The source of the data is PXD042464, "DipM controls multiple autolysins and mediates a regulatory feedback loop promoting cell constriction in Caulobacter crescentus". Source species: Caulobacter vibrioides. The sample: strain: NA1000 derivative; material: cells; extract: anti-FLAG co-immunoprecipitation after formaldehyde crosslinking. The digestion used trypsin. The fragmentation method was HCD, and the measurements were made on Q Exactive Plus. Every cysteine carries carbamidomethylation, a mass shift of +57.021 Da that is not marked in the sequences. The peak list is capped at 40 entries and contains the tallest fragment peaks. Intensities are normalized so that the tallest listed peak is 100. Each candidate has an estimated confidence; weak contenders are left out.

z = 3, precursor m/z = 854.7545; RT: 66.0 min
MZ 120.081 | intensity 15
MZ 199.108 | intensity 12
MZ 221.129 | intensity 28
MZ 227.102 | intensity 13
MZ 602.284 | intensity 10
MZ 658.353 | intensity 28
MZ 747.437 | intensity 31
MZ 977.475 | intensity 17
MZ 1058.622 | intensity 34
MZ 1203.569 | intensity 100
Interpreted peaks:
* 120.081 = F immonium
* 199.108 = internal-TP
* 227.102 = internal-PE
* 602.284 = y11^2
* 658.353 = y6
* 977.475 = y9
* 1203.569 = y11
Possible sequences: {"AAADAAQATGFLSALPEGFDTPVGER": "60%", "something else": "40%"}